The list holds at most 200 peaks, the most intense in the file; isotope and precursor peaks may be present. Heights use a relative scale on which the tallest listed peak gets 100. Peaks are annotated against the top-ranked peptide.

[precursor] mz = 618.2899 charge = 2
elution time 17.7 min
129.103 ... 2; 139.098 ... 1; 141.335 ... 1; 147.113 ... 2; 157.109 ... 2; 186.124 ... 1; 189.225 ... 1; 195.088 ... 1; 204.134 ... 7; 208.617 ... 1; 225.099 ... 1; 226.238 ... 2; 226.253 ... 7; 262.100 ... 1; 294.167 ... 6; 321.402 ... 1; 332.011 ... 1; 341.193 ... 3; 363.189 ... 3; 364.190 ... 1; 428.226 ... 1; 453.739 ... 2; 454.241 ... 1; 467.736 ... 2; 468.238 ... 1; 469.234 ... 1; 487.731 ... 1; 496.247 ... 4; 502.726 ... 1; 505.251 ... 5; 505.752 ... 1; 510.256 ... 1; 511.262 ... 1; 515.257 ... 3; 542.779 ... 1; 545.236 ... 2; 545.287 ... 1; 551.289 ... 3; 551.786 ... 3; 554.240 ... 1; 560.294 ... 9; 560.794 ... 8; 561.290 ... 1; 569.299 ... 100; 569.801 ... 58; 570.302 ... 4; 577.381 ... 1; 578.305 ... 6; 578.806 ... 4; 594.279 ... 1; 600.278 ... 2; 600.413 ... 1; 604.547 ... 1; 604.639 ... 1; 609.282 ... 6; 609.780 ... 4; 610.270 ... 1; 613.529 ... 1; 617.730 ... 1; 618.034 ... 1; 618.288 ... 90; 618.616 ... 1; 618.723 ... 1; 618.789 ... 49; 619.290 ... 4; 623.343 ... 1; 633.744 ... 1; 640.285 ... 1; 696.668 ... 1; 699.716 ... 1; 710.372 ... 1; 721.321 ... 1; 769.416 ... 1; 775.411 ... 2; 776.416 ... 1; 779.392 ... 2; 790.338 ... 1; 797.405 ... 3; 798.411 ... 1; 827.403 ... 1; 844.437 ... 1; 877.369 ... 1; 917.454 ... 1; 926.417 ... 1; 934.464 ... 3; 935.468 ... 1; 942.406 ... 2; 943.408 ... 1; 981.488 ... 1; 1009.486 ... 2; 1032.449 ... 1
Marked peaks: 147.113 y1 +K | 204.134 y2 +G | 341.193 y3 +H | 428.226 y4 +S | 515.257 y5 +S | 775.411 y7 +FI | 942.406 y8 +S[+79.9663] | 294.167 b2 +RH | 721.321 b5 +S[+79.9663]FI | 1032.449 b8 +SSH | 545.236 b9 2+ +G | 129.103 y1-H2O | 186.124 y2-H2O | 844.437 y8-H3PO4 | 981.488 y9-H3PO4 | 363.189 b3-H3PO4 | 510.256 b4-H3PO4 | 623.343 b5-H3PO4 | 710.372 b6-H3PO4 | 790.338 b6-H2O | 797.405 b7-H3PO4 | 877.369 b7-H2O | 934.464 b8-H3PO4 | 467.736 b8-H3PO4 2+ | 496.247 b9-H3PO4 2+ | 569.299 p-H3PO4 2+ | 609.282 p-H2O 2+ | 618.288 p 2+ | 195.088 int(HG) | 225.099 int(SH) | 364.190 b3-H3PO4 M+1 | 468.238 b8-H3PO4 2+ M+1 | 511.262 b4-H3PO4 M+1 | 569.801 p-H3PO4 2+ M+1 | 570.302 p-H3PO4 2+ M+2 | 609.780 p-H2O 2+ M+1 | 618.789 p 2+ M+1 | 619.290 p 2+ M+2 | 776.416 y7 M+1 | 798.411 b7-H3PO4 M+1 | 935.468 b8-H3PO4 M+1 | 943.408 y8 M+1
Best match: RHS[+79.9663]FISSHGK, probability 99%
Modified residues: phosphorylation on S3
Elemental formula: C50H79N18O17P
Calculated monoisotopic mass: 1234.5608 Da
Backbone bonds with an ion: 7 of 9
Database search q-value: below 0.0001

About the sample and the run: The sample is from Arabidopsis thaliana. Experimental condition: strain: Col-0; genotype: wild type; material: shoot; treatment: abscisic acid (ABA); dose: 50 µM; time: 90 min; extract: phosphopeptide enrichment (HAMMOC). The proteins were cleaved with trypsin. Fragment spectra were generated by HCD and measured on Q Exactive.